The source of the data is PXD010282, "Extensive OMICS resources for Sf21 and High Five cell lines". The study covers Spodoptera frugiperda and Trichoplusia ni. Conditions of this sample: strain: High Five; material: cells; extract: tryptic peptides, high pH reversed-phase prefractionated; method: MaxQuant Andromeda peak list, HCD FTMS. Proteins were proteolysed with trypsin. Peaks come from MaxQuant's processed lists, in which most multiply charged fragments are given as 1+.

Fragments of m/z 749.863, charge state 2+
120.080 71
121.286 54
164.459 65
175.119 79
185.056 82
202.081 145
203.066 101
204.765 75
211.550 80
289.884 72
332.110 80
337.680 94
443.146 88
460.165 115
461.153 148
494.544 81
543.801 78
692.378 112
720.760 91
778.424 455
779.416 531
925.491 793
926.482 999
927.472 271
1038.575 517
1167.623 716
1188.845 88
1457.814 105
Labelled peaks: 175.119: y1 | 778.424: y7 | 925.491: y8 | 1038.575: y9 | 1167.623: y10 | 203.066: b2 | 332.110: b3 | 461.153: b4 | 185.056: b2-H2O | 443.146: b4-H2O | 120.080: immonium F
Likeliest peptide: SN[+0.9840]EEIFSGFQALR [strong, 85%] / something else [very weak, 15%]
Molecular formula: C66H99N17O23
Theoretical neutral mass: 1497.7100 Da
Neutral mass: 1497.711 Da
Order not shown by the fragments: S1-N2, S7-L12